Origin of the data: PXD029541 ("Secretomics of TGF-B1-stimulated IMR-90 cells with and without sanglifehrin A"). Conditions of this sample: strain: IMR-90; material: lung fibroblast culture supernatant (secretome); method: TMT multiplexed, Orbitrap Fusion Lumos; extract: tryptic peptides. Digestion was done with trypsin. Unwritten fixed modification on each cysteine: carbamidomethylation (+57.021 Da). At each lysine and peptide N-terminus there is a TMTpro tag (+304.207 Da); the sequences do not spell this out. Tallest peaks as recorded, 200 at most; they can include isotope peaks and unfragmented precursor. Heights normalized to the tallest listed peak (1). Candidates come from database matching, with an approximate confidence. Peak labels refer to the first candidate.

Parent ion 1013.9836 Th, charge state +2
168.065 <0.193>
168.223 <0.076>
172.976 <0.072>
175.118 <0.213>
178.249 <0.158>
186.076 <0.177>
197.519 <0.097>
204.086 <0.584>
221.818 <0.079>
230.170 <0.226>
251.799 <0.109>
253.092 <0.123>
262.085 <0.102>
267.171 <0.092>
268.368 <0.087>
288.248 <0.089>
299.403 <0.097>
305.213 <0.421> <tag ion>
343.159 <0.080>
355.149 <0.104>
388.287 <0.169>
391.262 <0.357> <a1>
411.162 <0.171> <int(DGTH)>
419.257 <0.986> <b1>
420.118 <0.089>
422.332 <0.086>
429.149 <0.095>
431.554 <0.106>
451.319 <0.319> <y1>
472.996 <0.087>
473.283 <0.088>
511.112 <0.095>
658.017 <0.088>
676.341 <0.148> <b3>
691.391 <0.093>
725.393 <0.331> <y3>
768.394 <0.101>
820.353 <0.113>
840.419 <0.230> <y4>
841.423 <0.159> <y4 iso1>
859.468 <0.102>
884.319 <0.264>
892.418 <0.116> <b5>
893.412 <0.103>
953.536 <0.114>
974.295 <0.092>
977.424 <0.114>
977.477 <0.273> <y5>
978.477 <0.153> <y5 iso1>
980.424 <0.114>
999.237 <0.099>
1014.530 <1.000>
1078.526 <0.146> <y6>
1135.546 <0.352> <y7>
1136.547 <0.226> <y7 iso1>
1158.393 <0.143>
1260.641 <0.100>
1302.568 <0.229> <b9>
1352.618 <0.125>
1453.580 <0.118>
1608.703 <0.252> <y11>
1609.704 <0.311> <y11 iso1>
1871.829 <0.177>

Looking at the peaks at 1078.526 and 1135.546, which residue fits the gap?
Here the gap is 57.020, a match for glycine (G) with its residue mass of 57.021.

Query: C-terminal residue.
K (lysine).

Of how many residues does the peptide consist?
Residues: 12.

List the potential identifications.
{"NPCTDGTHDCNK": "99%"}

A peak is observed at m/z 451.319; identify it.
m/z 451.319, ion y1, the last residue (K), charge 1+.

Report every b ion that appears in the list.
b1, b3, b5 and b9.

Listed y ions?
y1, y3, y4, y5, y6, y7 and y11.

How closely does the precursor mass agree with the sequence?
Error +1.6 ppm vs. calculated m/z 1013.9820.